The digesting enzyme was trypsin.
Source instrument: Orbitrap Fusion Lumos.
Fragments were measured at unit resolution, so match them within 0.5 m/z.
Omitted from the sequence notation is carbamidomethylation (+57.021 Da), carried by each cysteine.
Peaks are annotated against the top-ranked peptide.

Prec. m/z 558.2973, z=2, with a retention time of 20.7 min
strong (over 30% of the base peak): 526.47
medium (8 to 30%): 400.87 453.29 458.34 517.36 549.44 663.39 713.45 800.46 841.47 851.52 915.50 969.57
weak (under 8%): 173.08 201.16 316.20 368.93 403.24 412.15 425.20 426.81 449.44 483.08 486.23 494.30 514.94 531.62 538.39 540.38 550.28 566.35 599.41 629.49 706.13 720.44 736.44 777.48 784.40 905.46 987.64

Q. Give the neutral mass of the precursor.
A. (m/z − 1.00728) × 2 = 1114.580 Da.

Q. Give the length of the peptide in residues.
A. Its length is 10 residues.

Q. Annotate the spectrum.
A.
ion	m/z
a2	173.08
b2	201.16
b3	316.20
y7^2	400.87
a4	425.20
b4	453.29
y8^2	458.34
y9^2	514.94
a5	538.39
prec-H2O^2	549.44
b5	566.35
y6	663.39
b7	784.40
y7	800.46
b8	841.47
y8	915.50
b9	969.57

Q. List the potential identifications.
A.
- SLDHLMSGKK: confident, 99%